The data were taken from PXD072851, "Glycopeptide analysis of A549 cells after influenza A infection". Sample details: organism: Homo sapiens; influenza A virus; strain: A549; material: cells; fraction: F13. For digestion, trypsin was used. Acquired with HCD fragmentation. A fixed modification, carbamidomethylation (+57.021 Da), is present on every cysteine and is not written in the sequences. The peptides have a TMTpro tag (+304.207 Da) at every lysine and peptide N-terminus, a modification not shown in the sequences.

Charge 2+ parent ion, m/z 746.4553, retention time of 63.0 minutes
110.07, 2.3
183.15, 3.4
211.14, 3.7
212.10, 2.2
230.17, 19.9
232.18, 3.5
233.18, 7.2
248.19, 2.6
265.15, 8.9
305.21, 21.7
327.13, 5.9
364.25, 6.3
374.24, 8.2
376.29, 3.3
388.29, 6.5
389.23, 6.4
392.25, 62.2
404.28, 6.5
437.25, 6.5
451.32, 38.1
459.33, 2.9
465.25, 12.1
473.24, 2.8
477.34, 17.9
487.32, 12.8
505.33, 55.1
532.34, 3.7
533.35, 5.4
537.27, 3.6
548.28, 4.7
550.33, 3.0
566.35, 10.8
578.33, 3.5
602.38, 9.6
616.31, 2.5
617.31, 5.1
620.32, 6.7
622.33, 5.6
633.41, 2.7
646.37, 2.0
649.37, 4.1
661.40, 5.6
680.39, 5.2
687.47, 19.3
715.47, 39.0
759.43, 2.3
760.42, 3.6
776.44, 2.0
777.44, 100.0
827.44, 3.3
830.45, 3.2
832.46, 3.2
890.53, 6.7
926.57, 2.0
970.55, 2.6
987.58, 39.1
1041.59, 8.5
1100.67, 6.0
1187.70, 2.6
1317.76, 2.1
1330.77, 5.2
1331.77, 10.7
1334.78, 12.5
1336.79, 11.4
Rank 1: SLPLPNDK (prob. 99%)
Modifications: only the fixed ones
Chemical formula: C55[13C]14H116N12[15N]4O19
Monoisotopic mass: 1490.8954 Da
Mass error: +0.5 ppm
Explained intensity: 72%
Backbone bonds with an ion: 7 of 7
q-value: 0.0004
Organism: Homo sapiens
Precursor neutral mass: 1490.896 Da
Order taken from the database: none
Peak assignments:
y1	451.32
y2	566.35
y3	680.39
y4	777.44
y4²⁺	389.23
y5	890.53
y6	987.58
y7	1100.67
b1	392.25
b2	505.33
b3	602.38
b4	715.47
b6	926.57
b7	1041.59
y4-H2O	759.43
y4-NH3	760.42
y5-NH3²⁺	437.25
y6-NH3	970.55
b2-H2O	487.32
a1	364.25
a2	477.34
a4	687.47
int(LP-CO)	183.15
int(LP)	211.14
int(PN)	212.10
int(PND)	327.13
int(PLPND)	537.27
whole tag	305.21